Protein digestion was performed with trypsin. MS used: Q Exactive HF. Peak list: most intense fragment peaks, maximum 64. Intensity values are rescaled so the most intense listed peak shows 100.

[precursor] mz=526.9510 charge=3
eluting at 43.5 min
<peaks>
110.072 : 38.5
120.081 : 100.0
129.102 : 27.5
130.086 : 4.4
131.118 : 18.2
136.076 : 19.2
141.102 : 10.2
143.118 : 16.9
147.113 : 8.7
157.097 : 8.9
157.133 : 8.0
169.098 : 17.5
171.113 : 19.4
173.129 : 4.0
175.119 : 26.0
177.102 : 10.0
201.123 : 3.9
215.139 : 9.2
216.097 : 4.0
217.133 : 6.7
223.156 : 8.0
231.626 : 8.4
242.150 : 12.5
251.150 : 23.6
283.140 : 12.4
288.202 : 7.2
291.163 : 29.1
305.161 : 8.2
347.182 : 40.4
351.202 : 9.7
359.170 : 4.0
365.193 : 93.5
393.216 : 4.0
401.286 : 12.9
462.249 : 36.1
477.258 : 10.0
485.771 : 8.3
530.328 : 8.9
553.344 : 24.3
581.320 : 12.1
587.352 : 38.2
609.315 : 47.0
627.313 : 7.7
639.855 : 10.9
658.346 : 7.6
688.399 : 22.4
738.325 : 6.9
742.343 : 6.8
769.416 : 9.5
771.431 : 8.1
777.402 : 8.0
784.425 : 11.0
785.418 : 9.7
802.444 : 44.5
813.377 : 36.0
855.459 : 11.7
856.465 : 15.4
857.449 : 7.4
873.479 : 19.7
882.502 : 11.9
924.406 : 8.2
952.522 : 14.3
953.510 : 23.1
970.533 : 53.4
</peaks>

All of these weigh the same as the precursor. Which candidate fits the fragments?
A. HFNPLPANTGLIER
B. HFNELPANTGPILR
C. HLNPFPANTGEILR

The peptide is HLNPFPANTGEILR (C). Per candidate, the matched b and y ions number 11 for A, 3 for B and 17 for C.

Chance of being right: 99%
Fragment ions: H immonium = 110.072, F immonium = 120.081, PA-CO internal = 141.102, PA internal = 169.098, y1 = 175.119, NT internal = 216.097, a2 = 223.156, b4^2 = 231.626, b2 = 251.150, PAN internal = 283.140, y2 = 288.202, b5^2 = 305.161, b3-H2O = 347.182, NPF internal = 359.170, b3 = 365.193, y7-NH3^2 = 393.216, y3 = 401.286, b4 = 462.249, y9-NH3^2 = 477.258, y9^2 = 485.771, y4 = 530.328, a5 = 581.320, y5 = 587.352, b5 = 609.315, y6 = 688.399, b7 = 777.402, y7-H2O = 784.425, y7-NH3 = 785.418, y7 = 802.444, y8-H2O = 855.459, y8 = 873.479, y9-H2O = 952.522, y9-NH3 = 953.510, y9 = 970.533